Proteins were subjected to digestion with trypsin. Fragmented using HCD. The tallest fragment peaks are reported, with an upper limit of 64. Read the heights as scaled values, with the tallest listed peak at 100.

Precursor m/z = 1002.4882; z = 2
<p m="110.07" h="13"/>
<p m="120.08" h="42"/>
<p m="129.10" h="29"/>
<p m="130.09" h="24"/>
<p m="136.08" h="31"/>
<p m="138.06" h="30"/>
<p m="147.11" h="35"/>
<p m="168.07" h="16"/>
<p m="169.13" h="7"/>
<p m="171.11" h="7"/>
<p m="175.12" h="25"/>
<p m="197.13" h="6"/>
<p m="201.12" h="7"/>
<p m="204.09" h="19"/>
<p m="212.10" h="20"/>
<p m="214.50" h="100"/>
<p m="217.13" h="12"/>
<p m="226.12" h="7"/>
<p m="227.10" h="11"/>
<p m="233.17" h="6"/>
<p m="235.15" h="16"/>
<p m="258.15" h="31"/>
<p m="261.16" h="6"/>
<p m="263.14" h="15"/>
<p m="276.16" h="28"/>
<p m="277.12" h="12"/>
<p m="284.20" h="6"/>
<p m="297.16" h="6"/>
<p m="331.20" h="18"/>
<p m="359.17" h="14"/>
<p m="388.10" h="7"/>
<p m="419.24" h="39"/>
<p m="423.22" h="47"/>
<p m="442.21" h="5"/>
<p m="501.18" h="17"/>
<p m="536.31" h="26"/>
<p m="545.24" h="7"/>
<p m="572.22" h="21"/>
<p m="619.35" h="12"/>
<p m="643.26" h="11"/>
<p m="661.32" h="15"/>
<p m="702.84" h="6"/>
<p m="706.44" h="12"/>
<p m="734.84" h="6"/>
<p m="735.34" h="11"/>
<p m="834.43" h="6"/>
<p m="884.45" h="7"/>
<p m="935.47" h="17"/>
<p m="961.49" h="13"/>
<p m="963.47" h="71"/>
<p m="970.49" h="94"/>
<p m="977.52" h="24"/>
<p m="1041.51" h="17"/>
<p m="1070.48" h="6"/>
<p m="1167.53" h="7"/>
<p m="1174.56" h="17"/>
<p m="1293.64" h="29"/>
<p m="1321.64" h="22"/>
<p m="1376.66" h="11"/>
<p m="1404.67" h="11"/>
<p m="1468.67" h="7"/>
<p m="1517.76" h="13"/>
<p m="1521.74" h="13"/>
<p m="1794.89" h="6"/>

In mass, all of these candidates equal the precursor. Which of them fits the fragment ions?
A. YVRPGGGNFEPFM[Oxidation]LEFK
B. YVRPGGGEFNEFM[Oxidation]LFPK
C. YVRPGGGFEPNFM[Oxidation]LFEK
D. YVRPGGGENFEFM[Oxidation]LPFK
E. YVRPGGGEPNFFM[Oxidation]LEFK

Choose C, YVRPGGGFEPNFM[Oxidation]LFEK. The number of matched b and y ions is 10 for A, 5 for B, 14 for C, 3 for D and 10 for E.

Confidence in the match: 99%
Labelled peaks: 147.11 (y1 +K); 276.16 (y2 +E); 423.22 (y3 +F); 536.31 (y4 +L); 1041.51 (y8); 263.14 (b2 +YV); 419.24 (b3 +R); 834.43 (b8); 963.47 (b9 +E); 1174.56 (b11 +PN); 1321.64 (b12 +F); 661.32 (b12(2+)); 1468.67 (b13 +M[Oxidation]); 734.84 (b13(2+)); 129.10 (y1-18); 130.09 (y1-17); 258.15 (y2-18); 619.35 (y5-64); 977.52 (y8-64); 1521.74 (y14-64); 1404.67 (b13-64); 1517.76 (b14-64); 235.15 (a2); 935.47 (a9); 1293.64 (a12); 970.49 (parent-64(2+)); 212.10 (int(PN)); 227.10 (int(EP)); 233.17 (int(LF-28)); 261.16 (int(LF)); 277.12 (int(FE)); 359.17 (int(PNF)); 545.24 (int(PGGGFE)); 120.08 (imm. F); 136.08 (imm. Y)